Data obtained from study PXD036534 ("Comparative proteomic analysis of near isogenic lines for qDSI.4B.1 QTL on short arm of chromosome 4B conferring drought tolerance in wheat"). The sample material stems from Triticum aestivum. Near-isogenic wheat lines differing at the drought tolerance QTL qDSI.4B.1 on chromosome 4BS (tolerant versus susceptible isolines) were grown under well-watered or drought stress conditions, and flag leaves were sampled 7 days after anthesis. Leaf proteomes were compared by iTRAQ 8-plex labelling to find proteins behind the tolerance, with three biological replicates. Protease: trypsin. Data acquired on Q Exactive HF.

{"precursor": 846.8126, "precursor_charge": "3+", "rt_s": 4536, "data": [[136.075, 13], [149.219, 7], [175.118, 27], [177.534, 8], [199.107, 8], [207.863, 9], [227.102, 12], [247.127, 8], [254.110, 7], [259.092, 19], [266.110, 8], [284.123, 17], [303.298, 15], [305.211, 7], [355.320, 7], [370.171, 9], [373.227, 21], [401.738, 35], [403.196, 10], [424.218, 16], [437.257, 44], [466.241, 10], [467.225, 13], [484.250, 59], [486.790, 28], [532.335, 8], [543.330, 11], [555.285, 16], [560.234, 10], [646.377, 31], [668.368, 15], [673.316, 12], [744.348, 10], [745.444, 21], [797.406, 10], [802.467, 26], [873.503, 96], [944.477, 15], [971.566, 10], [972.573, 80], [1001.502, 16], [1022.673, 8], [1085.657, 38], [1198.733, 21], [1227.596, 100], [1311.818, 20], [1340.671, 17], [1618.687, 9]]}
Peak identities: 175.118 [y1+]; 484.250 [y4+]; 555.285 [y5+]; 668.368 [y6+]; 797.406 [y7+]; 944.477 [y8+]; 1001.502 [y9+]; 1227.596 [y11+]; 1340.671 [y12+]; 532.335 [b3+]; 646.377 [b4+]; 745.444 [b5+]; 802.467 [b6+]; 873.503 [b7+]; 972.573 [b8+]; 1085.657 [b9+]; 1198.733 [b10+]; 1311.818 [b11+]; 370.171 [y3-NH3+]; 466.241 [y4-H2O+]; 467.225 [y4-NH3+]; 199.107 [internal-PE-CO]; 227.102 [internal-PE]; 266.110 [internal-PEG-H2O]; 284.123 [internal-PEG]; 560.234 [internal-PEGFE]; 673.316 [internal-PEGFEL]; 305.211 [whole tag]
Match: [iTRAQ8plex]-GGLNVGAVLILPEGFELAPPDR (confidence 99%)
Modifications: an iTRAQ 8-plex tag on the N-terminus
Molecular formula: C109[13C]7H188N29[15N]O33
Cleavages seen: 16 of 21
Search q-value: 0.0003
Residues the ladder does not order: G1-L3, P12-E13, P19-D21